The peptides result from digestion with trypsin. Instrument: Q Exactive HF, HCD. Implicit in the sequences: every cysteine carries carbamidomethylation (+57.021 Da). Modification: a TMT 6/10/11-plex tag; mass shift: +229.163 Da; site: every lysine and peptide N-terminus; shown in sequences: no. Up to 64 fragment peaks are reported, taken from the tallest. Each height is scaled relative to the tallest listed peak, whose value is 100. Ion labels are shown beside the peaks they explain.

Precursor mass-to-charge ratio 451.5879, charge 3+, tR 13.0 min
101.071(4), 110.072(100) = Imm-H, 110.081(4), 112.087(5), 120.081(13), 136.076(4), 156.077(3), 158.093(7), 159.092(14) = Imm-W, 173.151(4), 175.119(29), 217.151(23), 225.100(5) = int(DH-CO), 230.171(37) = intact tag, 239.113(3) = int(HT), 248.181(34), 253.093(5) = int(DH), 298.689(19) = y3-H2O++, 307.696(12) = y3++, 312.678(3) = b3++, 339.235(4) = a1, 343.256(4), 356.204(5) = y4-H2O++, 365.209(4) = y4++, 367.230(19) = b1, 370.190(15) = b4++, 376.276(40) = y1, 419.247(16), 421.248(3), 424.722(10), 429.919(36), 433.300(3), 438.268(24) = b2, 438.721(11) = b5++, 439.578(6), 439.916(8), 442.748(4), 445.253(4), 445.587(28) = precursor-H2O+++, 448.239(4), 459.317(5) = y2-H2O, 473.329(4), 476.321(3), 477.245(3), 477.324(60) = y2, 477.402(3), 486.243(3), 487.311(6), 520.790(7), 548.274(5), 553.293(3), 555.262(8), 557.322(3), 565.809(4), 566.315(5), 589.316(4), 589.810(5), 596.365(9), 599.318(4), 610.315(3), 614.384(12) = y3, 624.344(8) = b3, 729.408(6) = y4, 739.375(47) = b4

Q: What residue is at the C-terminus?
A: Lysine (K).

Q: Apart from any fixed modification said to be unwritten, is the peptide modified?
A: No, nothing to report.

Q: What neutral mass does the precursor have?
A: Neutral mass: 1351.742 Da; formula: (m/z − 1.00728) × 3.

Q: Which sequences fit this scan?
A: HAWDHTK 99%

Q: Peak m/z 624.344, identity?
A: What appears at m/z 624.344 is b3, namely the first 3 residues (HAW), charge 1+.

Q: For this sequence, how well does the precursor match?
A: Error +1.2 ppm vs. calculated m/z 451.5874.